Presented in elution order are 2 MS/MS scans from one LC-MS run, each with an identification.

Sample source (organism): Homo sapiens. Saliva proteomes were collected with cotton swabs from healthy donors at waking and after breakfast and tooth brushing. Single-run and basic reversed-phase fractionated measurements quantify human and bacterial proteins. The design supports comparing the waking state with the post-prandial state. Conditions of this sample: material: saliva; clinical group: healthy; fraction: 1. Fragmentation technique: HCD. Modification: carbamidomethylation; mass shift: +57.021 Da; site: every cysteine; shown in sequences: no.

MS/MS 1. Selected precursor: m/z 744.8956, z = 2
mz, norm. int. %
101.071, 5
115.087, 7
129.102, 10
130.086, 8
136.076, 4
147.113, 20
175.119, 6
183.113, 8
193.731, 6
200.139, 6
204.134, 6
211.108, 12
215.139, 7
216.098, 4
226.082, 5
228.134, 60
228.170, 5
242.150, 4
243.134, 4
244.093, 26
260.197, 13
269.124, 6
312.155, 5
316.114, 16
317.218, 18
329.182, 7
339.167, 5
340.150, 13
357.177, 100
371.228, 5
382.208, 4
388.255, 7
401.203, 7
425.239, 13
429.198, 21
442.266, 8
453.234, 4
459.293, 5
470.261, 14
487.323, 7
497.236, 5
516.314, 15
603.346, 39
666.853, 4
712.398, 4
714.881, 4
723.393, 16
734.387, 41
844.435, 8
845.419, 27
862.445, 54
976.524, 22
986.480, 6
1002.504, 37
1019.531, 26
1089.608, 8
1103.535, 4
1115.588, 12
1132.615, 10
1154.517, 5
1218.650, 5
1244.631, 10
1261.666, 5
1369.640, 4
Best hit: INEIR[+0.9840]QMSGAQIK
P(correct): 99%
Also possible: none
Bonds covered: 11 of 12
Peak annotations:
Q immonium: 101.071
y(1)-H2O: 129.102
y(1)-NH3: 130.086
y(1): 147.113
a(2): 200.139
b(2)-NH3: 211.108
EI-CO internal: 215.139
SGA internal: 216.098
NE-H2O internal: 226.082
b(2): 228.134
QI internal: 242.150
EI internal: 243.134
NE internal: 244.093
y(2): 260.197
a(3): 329.182
b(3)-H2O: 339.167
b(3)-NH3: 340.150
b(3): 357.177
y(3)-NH3: 371.228
y(3): 388.255
y(4)-NH3: 442.266
b(4)-NH3: 453.234
y(4): 459.293
b(4): 470.261
y(5): 516.314
y(6): 603.346
y(7): 734.387
y(8)-H2O: 844.435
y(8)-NH3: 845.419
y(8): 862.445
y(9)-NH3: 1002.504
y(9): 1019.531
y(10)-NH3: 1115.588
y(10): 1132.615
y(11)-NH3: 1244.631
y(11): 1261.666

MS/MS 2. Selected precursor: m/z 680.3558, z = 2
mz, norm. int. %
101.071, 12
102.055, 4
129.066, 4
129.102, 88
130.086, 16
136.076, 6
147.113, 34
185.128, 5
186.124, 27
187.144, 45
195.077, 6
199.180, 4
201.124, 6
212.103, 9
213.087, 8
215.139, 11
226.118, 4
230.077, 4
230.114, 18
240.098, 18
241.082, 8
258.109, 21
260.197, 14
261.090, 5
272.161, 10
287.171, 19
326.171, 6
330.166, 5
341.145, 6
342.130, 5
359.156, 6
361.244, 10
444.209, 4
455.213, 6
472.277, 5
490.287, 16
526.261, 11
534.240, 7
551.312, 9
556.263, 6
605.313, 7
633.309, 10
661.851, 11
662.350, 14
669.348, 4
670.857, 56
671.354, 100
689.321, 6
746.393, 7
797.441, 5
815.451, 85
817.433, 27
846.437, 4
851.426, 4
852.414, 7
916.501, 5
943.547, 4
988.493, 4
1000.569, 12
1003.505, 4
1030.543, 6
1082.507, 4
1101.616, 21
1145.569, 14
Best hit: QETGKPLDETLK isolated at M+1
P(correct): 90%
Also possible: none
Bonds covered: 9 of 11
Species: Homo sapiens
Peak annotations:
a(1): 101.071
E immonium: 102.055
y(1)-H2O: 129.102
y(1)-NH3: 130.086
y(1): 147.113
GK internal: 186.124
TL-CO internal: 187.144
TL internal: 215.139
a(2): 230.114
b(2)-H2O: 240.098
b(2)-NH3: 241.082
b(2): 258.109
y(2): 260.197
TGK internal: 287.171
PLD internal: 326.171
b(3)-H2O: 341.145
b(3)-NH3: 342.130
b(3): 359.156
y(3): 361.244
PLDE internal: 455.213
y(8) 2+: 472.277
y(4): 490.287
b(5)-H2O: 526.261
y(10) 2+: 551.312
PLDET internal: 556.263
y(5): 605.313
PLDETL internal: 669.348
precursor-H2O 2+: 670.857
precursor-NH3 2+: 671.354
y(7)-H2O: 797.441
y(7): 815.451
b(8)-H2O: 851.426
b(8)-NH3: 852.414
y(8): 943.547
y(9): 1000.569
b(10)-NH3: 1082.507
y(10): 1101.616